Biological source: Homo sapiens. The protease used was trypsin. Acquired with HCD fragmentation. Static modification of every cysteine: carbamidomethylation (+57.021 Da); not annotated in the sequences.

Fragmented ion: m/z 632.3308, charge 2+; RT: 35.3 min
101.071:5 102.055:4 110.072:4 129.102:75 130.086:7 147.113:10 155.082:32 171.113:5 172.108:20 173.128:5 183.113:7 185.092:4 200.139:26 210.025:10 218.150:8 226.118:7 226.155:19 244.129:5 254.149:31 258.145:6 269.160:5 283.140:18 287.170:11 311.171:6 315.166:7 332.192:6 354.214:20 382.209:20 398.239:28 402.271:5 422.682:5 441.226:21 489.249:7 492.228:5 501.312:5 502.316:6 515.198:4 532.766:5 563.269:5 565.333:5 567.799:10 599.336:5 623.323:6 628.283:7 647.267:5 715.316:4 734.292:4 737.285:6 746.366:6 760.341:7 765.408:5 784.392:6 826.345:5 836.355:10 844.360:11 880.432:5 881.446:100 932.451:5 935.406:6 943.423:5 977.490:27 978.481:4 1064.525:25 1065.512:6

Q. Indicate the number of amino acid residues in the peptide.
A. The peptide is 12 residues long.

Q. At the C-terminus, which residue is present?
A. K = lysine.

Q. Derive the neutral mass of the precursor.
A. 1262.647 Da, which is the difference m/z − 1.00728 multiplied by 2.

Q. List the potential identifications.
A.
#1 AKSPDEAYAIAK: very strong, 99%

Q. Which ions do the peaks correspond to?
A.
  129.10 y1-H2O
  977.49 y9
  200.14 b2
  1064.53 y10
  287.17 b3
  147.11 y1
  218.15 y2
  183.11 b2-NH3
  130.09 y1-NH3
  489.25 y9^2+
  628.28 b6
  623.32 precursor-H2O^2+
  880.43 y8
  269.16 b3-H2O
  402.27 y4
  532.77 y10^2+
  565.33 y5
  765.41 y7
  647.27 internal PDEAYA
  102.06 immonium E